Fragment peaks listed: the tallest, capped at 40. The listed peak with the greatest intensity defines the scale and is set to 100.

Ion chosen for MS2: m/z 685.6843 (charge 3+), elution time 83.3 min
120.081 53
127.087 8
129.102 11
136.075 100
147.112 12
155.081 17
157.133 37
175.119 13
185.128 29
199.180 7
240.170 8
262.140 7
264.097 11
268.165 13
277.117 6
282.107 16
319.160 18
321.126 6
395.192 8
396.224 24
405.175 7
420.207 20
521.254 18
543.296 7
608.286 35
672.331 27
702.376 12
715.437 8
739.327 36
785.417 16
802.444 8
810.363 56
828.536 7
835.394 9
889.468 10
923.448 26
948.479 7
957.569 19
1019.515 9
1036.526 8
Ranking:
- ALYPGIQFEIIAMSTTGDK [high, 99%]
Mods: none; Formula: C93H147N21O29S; Calculated mass: 2054.0394 Da; Bond coverage: 11 of 18; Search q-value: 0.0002; From protein: Porphobilinogen deaminase (Hmbs, P22907); Position in protein: 44-62
Annotation:
120.081 imm(F)
127.087 internal PG-CO
129.102 y(1)-H2O
136.075 imm(Y)
147.112 y(1)
155.081 internal PG
157.133 a(2)
185.128 b(2)
262.140 y(2)
268.165 internal PGI
277.117 internal FE
319.160 y(3)
396.224 internal PGIQ
405.175 internal QFE
420.207 y(4)
521.254 y(5)
608.286 y(6)
672.331 internal PGIQFE
739.327 y(7)
810.363 y(8)
923.448 y(9)
1019.515 b(9)
1036.526 y(10)

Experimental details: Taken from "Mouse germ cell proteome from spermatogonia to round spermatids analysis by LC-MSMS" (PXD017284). Source species: Mus musculus. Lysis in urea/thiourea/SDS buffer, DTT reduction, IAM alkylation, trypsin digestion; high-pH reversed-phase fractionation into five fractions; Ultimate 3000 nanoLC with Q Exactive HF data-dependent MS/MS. Sample details: material: male germ cells; fraction: fraction 4. Proteins were cut into peptides with trypsin. The measurements used Q Exactive HF as the mass spectrometer and HCD for fragmentation.